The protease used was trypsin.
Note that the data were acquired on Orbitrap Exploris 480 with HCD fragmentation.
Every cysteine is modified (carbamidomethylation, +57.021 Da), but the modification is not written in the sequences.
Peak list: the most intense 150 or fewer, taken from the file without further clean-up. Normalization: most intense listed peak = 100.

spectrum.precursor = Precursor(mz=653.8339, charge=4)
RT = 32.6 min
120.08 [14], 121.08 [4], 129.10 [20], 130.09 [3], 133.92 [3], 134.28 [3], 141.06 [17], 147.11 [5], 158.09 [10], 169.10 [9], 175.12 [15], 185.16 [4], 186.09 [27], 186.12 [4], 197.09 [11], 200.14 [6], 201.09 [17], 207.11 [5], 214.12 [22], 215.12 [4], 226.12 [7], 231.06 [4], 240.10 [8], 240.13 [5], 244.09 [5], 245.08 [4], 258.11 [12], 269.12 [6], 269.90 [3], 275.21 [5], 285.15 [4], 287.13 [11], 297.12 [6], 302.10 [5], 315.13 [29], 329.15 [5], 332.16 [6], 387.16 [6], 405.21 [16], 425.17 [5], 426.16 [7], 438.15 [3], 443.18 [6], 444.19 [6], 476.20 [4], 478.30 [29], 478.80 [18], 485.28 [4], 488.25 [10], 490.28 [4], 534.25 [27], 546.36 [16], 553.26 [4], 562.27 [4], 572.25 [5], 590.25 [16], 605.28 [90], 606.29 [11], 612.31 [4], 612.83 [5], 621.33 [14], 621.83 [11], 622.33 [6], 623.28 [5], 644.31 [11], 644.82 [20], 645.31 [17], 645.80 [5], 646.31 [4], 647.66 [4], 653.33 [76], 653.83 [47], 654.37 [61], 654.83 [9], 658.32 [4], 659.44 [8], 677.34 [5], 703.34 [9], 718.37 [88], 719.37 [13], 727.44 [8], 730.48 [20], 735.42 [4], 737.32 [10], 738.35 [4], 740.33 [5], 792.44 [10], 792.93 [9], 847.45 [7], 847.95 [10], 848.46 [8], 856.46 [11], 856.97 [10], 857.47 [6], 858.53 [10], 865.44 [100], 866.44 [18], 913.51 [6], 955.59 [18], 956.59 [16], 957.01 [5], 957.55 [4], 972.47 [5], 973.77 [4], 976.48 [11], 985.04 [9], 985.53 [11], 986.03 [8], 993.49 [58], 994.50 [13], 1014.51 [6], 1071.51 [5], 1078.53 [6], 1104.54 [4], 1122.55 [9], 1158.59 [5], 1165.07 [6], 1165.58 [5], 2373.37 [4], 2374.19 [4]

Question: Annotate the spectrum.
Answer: {"129.10": "y1-H2O", "130.09": "y1-NH3", "147.11": "y1", "186.12": "a2", "197.09": "b2-NH3", "214.12": "b2", "275.21": "y2", "285.15": "b3", "478.30": "y9++", "478.80": "y9++ 13C", "490.28": "y14+++", "546.36": "y5", "653.83": "parent++++", "659.44": "y6", "730.48": "y7", "792.44": "y15++", "847.95": "y16-NH3++", "848.46": "y16-NH3++ 13C", "856.46": "y16++", "856.97": "y16++ 13C", "857.47": "y16++ 13C2", "858.53": "y8", "955.59": "y9", "956.59": "y9 13C", "985.04": "y19++"}

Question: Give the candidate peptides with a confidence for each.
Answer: VNADDEGSIQDAKDQAPQAISALKK
Reliability: very high, 99%
Also possible: none close

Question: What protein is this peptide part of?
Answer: Ribosomal L1 domain-containing protein (CELE_F53F4.11, Q20720), residues 161 to 185.

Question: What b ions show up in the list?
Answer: b2 and b3.

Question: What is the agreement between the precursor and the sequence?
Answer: The theoretical value, m/z 653.8345, yields a relative error of -0.9 ppm.